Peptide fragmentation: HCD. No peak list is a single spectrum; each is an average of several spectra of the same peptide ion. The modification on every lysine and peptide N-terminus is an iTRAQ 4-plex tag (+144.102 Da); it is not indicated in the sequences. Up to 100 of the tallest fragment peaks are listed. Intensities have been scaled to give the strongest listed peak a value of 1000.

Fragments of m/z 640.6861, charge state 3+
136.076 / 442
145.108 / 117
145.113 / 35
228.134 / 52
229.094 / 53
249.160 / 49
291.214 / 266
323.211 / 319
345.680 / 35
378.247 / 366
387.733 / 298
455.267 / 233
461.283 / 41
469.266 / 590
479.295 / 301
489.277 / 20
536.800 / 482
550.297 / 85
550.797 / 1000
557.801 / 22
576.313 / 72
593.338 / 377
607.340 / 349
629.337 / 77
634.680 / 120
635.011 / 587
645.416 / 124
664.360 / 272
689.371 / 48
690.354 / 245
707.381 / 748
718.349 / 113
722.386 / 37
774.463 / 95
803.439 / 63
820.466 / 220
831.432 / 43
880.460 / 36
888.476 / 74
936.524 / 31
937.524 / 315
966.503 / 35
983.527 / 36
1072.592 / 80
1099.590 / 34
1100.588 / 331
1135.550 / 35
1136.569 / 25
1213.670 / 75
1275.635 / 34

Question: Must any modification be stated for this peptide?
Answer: No modification to report.

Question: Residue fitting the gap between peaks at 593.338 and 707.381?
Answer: The step is 114.043; asparagine (N) has residue mass 114.043 and matches it.

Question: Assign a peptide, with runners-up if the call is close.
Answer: IKDEYYINNTSK
Estimated confidence: high, 99%

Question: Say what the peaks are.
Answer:
ion	m/z
immonium Y	136.076
cleaved tag	145.108
internal IN	228.134
internal NN	229.094
y1	291.214
b3^2	323.211
y5-NH3^2	345.680
y2	378.247
b4^2	387.733
y3-H2O	461.283
b5^2	469.266
y3	479.295
b6^2	550.797
y4-NH3	576.313
y4	593.338
b7^2	607.340
prec-H2O^3	634.680
prec-NH3^3	635.011
b3	645.416
b8^2	664.360
y5-H2O	689.371
y5-NH3	690.354
y5	707.381
b4	774.463
y6-NH3	803.439
y6	820.466
b5	937.524
y7-NH3	966.503
y7	983.527
a6	1072.592
b6	1100.588
b7	1213.670
y9	1275.635

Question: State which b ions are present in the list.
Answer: b3, b4, b5, b6, b7 and b8.

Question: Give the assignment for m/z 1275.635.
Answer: mz=1275.635; ion=y9; description=the last 9 residues (EYYINNTSK), charge 1+

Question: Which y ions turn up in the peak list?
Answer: y1, y2, y3, y4, y5, y6, y7 and y9.